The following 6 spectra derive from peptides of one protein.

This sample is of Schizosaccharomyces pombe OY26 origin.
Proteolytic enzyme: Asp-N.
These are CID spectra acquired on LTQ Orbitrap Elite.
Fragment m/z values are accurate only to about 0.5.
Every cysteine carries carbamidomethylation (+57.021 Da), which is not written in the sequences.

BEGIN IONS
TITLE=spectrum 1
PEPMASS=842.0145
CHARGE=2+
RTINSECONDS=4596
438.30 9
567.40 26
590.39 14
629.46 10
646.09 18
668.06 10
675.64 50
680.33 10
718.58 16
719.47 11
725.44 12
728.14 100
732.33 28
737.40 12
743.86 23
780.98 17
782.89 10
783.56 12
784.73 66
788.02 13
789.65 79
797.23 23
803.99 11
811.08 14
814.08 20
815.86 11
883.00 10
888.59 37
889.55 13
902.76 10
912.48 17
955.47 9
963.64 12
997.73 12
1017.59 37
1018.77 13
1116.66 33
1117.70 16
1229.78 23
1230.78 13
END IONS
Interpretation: DLPKLVEGLKRLSKS - 99%
Peak identities: y5 at 590.39; y6 at 718.58; y8 at 888.59; y9 at 1017.59; y10 at 1116.66; y11 at 1229.78; y13^2 at 728.14; y14^2 at 784.73; b5 at 567.40; b13^2 at 725.44; b14^2 at 789.65; y8 M+1 at 889.55; y9 M+1 at 1018.77; y10 M+1 at 1117.70; y11 M+1 at 1230.78

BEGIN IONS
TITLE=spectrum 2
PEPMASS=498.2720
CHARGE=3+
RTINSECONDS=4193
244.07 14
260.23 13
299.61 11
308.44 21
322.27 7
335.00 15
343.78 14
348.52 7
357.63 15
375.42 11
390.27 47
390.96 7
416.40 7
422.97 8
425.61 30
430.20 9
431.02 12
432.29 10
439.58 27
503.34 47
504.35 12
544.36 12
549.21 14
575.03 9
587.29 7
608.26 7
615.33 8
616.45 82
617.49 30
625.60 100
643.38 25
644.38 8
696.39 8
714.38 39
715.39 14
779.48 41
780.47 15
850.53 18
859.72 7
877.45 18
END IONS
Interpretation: DQTKAVAYLNEIK - 99%
Peak identities: y2 at 260.23; y4 at 503.34; y5 at 616.45; y6 at 779.48; y6^2 at 390.27; y7 at 850.53; y10^2 at 575.03; y11^2 at 625.60; b2 at 244.07; b5 at 544.36; b6 at 643.38; b6^2 at 322.27; b7 at 714.38; b7^2 at 357.63; b8 at 877.45; b8^2 at 439.58; b7-H2O at 696.39; b11-H2O^2 at 608.26; y4 M+1 at 504.35; b6 M+1 at 644.38; b7 M+1 at 715.39; y6 M+1 at 780.47

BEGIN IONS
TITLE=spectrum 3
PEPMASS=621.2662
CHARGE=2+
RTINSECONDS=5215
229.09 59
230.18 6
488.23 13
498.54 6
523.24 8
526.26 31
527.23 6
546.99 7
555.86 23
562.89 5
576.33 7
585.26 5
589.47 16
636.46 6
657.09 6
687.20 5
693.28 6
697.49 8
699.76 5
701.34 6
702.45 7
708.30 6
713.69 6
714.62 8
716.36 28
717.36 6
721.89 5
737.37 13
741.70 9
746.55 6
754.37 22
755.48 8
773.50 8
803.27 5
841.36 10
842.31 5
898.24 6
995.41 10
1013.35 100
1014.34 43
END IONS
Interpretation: DHWSPMSGDPL - 99%
Peak identities: y2 at 229.09; y5 at 488.23; y7 at 716.36; y8 at 803.27; b4 at 526.26; b6 at 754.37; b7 at 841.36; b8 at 898.24; b9 at 1013.35; b10^2 at 555.86; b9-H2O at 995.41; b4 M+1 at 527.23; y7 M+1 at 717.36; b6 M+1 at 755.48; b7 M+1 at 842.31; b9 M+1 at 1014.34

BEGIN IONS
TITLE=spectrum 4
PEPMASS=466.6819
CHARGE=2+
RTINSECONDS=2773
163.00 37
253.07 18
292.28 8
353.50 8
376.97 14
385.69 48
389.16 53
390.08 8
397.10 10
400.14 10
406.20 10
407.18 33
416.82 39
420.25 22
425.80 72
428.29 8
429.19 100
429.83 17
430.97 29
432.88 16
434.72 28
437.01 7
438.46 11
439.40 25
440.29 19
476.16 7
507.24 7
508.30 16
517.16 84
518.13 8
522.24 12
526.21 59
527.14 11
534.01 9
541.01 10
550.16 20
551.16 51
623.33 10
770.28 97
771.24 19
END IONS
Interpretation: DHWSPM[+15.9949]SG - 99%
Peak identities: y2 at 163.00; y4 at 407.18; b2 at 253.07; b4 at 526.21; b5 at 623.33; b6 at 770.28; b6^2 at 385.69; b7^2 at 429.19; y5-H2O at 476.16; b4 M+1 at 527.14; b6 M+1 at 771.24

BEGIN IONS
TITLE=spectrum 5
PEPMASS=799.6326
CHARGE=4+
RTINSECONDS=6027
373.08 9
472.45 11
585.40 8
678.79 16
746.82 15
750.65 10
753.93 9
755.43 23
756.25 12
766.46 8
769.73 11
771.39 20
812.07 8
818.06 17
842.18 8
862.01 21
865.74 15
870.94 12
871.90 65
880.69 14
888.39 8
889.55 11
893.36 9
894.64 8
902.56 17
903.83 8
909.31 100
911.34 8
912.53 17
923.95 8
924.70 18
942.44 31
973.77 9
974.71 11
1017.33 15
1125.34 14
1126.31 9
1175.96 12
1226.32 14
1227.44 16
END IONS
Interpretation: DPCVLCTTSESGEHIVAGAGELHLEICLK - 99%
Peak identities: y7 at 912.53; y14^2 at 755.43; y15^2 at 812.07; y16^2 at 880.69; y18^2 at 973.77; y21^2 at 1125.34; y21^3 at 750.65; y22^2 at 1175.96; y23^2 at 1226.32; y23^3 at 818.06; b3 at 373.08; b5 at 585.40; b16^2 at 893.36; b25^3 at 888.39; y7-H2O at 894.64; y16-H2O^2 or y16-NH3^2 at 871.90; y19^2 or b28^3 at 1017.33

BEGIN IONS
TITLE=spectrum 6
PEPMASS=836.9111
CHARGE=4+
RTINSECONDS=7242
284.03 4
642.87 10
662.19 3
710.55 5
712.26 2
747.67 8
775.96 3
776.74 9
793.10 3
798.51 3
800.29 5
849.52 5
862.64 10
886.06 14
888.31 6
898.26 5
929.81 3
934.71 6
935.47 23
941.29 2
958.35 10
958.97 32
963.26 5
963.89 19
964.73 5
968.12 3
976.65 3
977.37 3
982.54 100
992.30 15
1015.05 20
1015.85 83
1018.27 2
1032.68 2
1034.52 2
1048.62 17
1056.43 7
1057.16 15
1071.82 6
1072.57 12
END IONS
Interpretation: DSVVAAFAWASKEGPMFEENLRSCRFNIL - 99%
Peak identities: y12^2 at 775.96; y13^2 at 849.52; y15^2 at 963.89; y15^3 at 642.87; y16^2 at 992.30; y17^2 at 1056.43; y19^3 at 776.74; y22^3 at 886.06; y25^3 at 982.54; b14^2 at 710.55; b17^2 at 898.26; b3-H2O at 284.03; y8-NH3 or y27^3 at 1048.62

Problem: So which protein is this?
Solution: Elongation factor 2 (eft201, O14460).

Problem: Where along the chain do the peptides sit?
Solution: DLPKLVEGLKRLSKS (500-514), DPCVLCTTSESGEHIVAGAGELHLEICLK (515-543), DQTKAVAYLNEIK (648-660), DSVVAAFAWASKEGPMFEENLRSCRFNIL (661-689), DHWSPMSG (799-806), DHWSPMSGDPL (799-809).

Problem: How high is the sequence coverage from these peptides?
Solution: Residue count: 97 covered of 842 total (12%).